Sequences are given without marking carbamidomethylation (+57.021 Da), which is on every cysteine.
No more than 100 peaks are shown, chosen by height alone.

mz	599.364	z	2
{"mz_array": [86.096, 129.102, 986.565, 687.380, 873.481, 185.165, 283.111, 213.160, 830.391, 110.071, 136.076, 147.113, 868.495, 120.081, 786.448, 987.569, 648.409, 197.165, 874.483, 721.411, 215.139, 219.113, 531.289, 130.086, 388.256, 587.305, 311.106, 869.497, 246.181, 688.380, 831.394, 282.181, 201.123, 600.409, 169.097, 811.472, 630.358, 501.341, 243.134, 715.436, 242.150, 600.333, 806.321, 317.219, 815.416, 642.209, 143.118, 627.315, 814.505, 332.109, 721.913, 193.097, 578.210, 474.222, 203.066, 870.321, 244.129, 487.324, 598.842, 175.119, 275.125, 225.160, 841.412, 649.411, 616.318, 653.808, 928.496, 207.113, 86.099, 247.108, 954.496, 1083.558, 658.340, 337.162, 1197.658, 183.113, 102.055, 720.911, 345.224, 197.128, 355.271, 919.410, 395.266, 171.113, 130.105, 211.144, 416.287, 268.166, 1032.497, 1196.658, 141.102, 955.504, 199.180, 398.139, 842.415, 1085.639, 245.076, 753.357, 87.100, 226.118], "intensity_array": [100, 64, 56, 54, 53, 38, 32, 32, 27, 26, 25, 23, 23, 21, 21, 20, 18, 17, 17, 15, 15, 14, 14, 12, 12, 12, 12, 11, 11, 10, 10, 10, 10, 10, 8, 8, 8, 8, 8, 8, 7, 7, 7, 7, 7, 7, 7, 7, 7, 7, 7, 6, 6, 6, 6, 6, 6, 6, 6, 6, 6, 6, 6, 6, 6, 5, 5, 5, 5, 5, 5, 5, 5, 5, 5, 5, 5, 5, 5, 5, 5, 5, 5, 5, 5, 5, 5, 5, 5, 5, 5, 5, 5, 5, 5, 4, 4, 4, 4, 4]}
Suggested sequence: no confident match

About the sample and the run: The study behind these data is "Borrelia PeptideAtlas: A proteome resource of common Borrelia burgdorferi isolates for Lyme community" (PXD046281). This one is from Borreliella burgdorferi. Conditions of this sample: run type: fraction series; strain: B31-5A4; extract: total proteome, high pH reversed-phase fractionation; fraction: fraction 5.